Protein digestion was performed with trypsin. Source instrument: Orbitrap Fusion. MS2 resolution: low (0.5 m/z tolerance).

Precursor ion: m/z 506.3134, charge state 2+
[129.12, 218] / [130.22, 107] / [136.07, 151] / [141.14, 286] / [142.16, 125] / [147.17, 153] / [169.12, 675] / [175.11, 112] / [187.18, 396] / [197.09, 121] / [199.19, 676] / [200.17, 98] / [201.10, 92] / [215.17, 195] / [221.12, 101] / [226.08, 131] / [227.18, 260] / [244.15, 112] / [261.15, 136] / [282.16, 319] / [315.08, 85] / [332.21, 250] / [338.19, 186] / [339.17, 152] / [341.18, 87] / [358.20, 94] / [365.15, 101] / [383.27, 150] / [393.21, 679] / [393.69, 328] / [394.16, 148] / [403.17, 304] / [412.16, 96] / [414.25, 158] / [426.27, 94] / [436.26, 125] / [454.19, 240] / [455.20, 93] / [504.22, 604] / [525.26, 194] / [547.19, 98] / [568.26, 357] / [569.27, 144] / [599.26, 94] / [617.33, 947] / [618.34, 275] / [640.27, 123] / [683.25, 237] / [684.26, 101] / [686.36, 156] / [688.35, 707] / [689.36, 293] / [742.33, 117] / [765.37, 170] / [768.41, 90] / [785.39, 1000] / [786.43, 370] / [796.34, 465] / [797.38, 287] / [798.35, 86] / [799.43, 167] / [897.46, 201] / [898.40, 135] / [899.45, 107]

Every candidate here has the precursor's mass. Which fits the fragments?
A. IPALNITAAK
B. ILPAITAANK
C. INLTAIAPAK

Selected: B, ILPAITAANK.

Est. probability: 99%
Ions assigned:
785.39	y8+
617.33	y6+
688.35	y7+
393.21	y8++
199.19	a2+
504.22	y5+
786.43	y8+ 13C
403.17	y4+
689.36	y7+ 13C
618.34	y6+ 13C
227.18	b2+
332.21	y3+
147.17	y1+
261.15	y2+
599.26	y6-H2O+
768.41	y8-NH3+
315.08	y3-NH3+